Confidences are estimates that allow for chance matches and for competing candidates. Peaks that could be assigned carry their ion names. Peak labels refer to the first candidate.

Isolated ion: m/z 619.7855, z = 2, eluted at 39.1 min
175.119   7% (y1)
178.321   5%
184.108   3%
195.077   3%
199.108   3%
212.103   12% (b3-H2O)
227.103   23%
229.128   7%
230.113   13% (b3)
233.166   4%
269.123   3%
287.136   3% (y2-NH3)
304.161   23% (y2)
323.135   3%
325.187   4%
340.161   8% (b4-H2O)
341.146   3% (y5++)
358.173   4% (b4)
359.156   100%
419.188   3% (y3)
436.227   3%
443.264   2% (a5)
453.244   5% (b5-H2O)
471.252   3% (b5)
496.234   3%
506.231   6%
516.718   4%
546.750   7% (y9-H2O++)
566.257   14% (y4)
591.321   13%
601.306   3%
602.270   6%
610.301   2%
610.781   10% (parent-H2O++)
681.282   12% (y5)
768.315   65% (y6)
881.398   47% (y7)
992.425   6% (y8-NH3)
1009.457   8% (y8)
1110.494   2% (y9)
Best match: AGTQLSDFDER - 99%
Calculated mass: 1237.5575 Da
Precursor error: -0.8 ppm
Cleavages seen: 9 of 10
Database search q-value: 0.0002
Precursor neutral mass: 1237.556 Da
Order not shown by the fragments: A1-G2

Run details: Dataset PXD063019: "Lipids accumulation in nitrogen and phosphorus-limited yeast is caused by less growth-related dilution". The study covers Yarrowia lipolytica and Rhodotorula toruloides. Recorded for this sample: strain: IFO0880; material: cells; method: label-free data-dependent acquisition, Orbitrap Fusion Lumos. The proteins were cleaved with trypsin. Frag. method: HCD.